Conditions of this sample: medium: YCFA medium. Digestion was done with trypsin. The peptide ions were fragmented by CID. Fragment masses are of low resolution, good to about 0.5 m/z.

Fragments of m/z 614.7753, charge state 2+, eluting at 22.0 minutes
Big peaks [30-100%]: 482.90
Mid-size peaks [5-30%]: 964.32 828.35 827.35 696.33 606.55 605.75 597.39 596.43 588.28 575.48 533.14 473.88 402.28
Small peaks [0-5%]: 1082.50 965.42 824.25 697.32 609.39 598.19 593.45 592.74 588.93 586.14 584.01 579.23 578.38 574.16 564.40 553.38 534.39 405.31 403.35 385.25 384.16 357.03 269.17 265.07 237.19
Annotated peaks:
482.90 → y9++
827.35 → y8
605.75 → precursor-H2O++
696.33 → y7
402.28 → b3
964.32 → y9
533.14 → b4
473.88 → y9-H2O++
828.35 → y8 isotope
564.40 → y10++
697.32 → y7 isotope
965.42 → y9 isotope
384.16 → b3-H2O
609.39 → y6
237.19 → a2
405.31 → y4
403.35 → b3 isotope
385.25 → b3-H2O isotope
1082.50 → b10
Top candidate: TYHMSGFSGNK
Reliability: firm
Lower-ranked matches: n/a
Calculated monoisotopic mass: 1227.5343 Da
Mass error: +1.5 ppm
Cleavages seen: 7 of 10
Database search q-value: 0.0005
Species: Butyrivibrio fibrisolvens
Residues whose order the peaks leave open: G6-F7, S8-N10